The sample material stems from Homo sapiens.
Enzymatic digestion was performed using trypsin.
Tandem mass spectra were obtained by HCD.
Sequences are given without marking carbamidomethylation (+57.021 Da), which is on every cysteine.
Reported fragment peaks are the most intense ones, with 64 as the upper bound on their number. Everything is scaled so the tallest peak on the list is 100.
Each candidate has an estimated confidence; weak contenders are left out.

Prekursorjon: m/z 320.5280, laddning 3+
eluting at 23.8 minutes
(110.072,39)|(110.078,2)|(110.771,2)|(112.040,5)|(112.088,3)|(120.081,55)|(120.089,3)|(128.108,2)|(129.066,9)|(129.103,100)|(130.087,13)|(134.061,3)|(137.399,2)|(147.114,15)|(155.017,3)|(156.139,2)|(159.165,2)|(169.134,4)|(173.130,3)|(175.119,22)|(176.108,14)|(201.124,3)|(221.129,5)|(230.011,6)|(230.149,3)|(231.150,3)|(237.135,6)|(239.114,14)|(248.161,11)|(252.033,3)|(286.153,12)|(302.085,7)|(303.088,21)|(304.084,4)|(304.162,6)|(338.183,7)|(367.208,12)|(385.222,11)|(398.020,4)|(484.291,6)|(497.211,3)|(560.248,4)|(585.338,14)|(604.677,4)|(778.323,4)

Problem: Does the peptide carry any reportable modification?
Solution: No.

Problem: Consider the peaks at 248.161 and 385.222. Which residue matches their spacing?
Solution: They sit 137.061 apart, and that matches histidine (H) (residue mass 137.059).

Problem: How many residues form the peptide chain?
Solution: Peptide length = 8 residues.

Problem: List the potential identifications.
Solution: VKFTVHTK (near certain)

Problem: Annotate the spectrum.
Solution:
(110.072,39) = immonium H|(110.078,2) = unassigned|(110.771,2) = unassigned|(112.040,5) = unassigned|(112.088,3) = unassigned|(120.081,55) = immonium F|(120.089,3) = unassigned|(128.108,2) = unassigned|(129.066,9) = unassigned|(129.103,100) = y1-H2O|(130.087,13) = y1-NH3|(134.061,3) = unassigned|(137.399,2) = unassigned|(147.114,15) = y1|(155.017,3) = unassigned|(156.139,2) = unassigned|(159.165,2) = unassigned|(169.134,4) = unassigned|(173.130,3) = unassigned|(175.119,22) = unassigned|(176.108,14) = unassigned|(201.124,3) = unassigned|(221.129,5) = unassigned|(230.011,6) = unassigned|(230.149,3) = y2-H2O|(231.150,3) = unassigned|(237.135,6) = unassigned|(239.114,14) = unassigned|(248.161,11) = y2|(252.033,3) = unassigned|(286.153,12) = unassigned|(302.085,7) = unassigned|(303.088,21) = unassigned|(304.084,4) = unassigned|(304.162,6) = unassigned|(338.183,7) = int. TVH|(367.208,12) = y3-H2O|(385.222,11) = y3|(398.020,4) = unassigned|(484.291,6) = y4|(497.211,3) = unassigned|(560.248,4) = unassigned|(585.338,14) = y5|(604.677,4) = unassigned|(778.323,4) = unassigned

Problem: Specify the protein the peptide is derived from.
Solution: Sorting nexin-5 (SNX5, Q9Y5X3), residues 45 to 52 (shared; other genes: 1).

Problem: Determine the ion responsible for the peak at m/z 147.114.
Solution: m/z 147.114: y1, the last residue (K), charge 1+.